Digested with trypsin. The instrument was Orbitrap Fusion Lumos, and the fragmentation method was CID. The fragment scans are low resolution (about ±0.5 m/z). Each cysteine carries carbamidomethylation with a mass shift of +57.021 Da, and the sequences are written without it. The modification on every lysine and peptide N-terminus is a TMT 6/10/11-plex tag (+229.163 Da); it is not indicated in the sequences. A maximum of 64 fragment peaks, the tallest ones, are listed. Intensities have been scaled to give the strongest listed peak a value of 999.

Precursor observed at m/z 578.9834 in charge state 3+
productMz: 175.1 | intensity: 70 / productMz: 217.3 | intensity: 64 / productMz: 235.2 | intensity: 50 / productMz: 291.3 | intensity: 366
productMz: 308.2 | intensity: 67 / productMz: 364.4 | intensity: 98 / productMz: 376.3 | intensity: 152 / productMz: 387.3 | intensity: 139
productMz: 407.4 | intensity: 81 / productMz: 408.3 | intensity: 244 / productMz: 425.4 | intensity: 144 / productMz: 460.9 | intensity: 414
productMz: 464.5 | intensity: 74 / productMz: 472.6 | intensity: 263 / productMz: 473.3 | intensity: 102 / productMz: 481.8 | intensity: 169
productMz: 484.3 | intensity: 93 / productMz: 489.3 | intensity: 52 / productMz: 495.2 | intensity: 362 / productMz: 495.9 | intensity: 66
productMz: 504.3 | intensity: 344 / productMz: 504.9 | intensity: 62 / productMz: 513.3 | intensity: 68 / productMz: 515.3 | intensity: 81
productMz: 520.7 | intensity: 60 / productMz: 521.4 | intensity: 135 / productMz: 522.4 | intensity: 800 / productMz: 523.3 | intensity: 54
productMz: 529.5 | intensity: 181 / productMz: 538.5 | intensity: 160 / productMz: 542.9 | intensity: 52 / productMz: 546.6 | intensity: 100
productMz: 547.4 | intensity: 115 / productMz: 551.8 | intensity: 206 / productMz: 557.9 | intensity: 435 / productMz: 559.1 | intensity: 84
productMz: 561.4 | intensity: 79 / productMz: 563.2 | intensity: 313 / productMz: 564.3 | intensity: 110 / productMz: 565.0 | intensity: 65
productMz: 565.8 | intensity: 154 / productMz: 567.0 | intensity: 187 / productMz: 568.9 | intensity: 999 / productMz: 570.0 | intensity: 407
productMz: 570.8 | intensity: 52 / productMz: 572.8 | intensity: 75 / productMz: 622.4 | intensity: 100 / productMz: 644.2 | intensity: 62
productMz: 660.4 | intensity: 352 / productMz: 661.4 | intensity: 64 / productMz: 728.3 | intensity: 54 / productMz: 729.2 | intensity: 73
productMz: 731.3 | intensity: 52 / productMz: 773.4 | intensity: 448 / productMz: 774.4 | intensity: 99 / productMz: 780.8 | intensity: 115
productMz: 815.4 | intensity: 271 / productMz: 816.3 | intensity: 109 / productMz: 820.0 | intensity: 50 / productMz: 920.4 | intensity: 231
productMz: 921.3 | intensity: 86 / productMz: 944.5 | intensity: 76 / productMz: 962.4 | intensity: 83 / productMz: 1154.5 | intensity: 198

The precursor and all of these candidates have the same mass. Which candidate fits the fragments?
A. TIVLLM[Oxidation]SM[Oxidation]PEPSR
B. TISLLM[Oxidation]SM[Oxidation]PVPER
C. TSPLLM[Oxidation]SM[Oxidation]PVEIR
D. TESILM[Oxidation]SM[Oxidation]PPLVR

D = TESILM[Oxidation]SM[Oxidation]PPLVR.

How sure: 99%
Peak identities:
| m/z | ion |
|---|---|
| 175.1 | y1 |
| 387.3 | y3 |
| 484.3 | y4 |
| 291.3 | y5++ |
| 728.3 | y6 |
| 815.4 | y7 |
| 408.3 | y7++ |
| 962.4 | y8 |
| 481.8 | y8++ |
| 538.5 | y9++ |
| 547.4 | b3 |
| 660.4 | b4 |
| 773.4 | b5 |
| 920.4 | b6 |
| 460.9 | b6++ |
| 504.3 | b7++ |
| 1154.5 | b8 |
| 731.3 | b11++ |
| 780.8 | b12++ |
| 944.5 | y8-H2O |
| 529.5 | y9-H2O++ |
| 495.2 | b7-H2O++ |
| 568.9 | b8-H2O++ |
| 661.4 | b4 M+1 |
| 774.4 | b5 M+1 |
| 816.3 | y7 M+1 |
| 921.3 | b6 M+1 |